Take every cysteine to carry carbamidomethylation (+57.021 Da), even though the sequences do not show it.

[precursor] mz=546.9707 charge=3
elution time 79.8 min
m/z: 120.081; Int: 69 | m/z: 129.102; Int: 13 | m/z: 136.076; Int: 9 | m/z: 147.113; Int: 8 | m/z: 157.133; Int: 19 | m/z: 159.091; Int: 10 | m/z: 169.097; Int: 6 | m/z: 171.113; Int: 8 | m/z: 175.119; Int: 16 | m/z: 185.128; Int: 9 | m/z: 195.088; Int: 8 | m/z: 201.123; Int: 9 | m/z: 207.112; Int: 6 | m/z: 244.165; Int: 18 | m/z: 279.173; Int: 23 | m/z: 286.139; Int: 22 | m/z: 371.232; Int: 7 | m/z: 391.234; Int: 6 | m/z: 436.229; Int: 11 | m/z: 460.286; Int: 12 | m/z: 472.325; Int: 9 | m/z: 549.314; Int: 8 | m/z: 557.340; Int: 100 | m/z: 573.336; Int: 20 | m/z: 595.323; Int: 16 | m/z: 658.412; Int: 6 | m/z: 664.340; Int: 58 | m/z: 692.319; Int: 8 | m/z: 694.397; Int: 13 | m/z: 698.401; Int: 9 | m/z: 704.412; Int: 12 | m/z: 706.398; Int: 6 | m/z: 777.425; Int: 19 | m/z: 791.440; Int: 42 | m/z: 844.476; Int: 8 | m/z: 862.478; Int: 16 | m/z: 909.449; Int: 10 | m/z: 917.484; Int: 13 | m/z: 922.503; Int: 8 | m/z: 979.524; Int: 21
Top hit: GHAGLLDIASFPALTR
ID confidence: 99%
Monoisotopic mass: 1637.8889 Da; Error: +0.8 ppm; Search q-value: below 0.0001
Fragment assignments:
120.081 → immonium F
157.133 → IA-CO internal
169.097 → PA internal
171.113 → GL internal
175.119 → y1
185.128 → IA internal
195.088 → b2
279.173 → y5²⁺
436.229 → b5
460.286 → y4
549.314 → b6
557.340 → y5
664.340 → b7
704.412 → y6
777.425 → b8
791.440 → y7
862.478 → y8
917.484 → b10-H2O

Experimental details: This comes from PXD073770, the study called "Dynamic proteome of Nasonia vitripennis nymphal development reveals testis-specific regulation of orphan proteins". The sample was taken from Nasonia vitripennis. Cleavage enzyme: trypsin. Mass spectrometer: Q Exactive HF.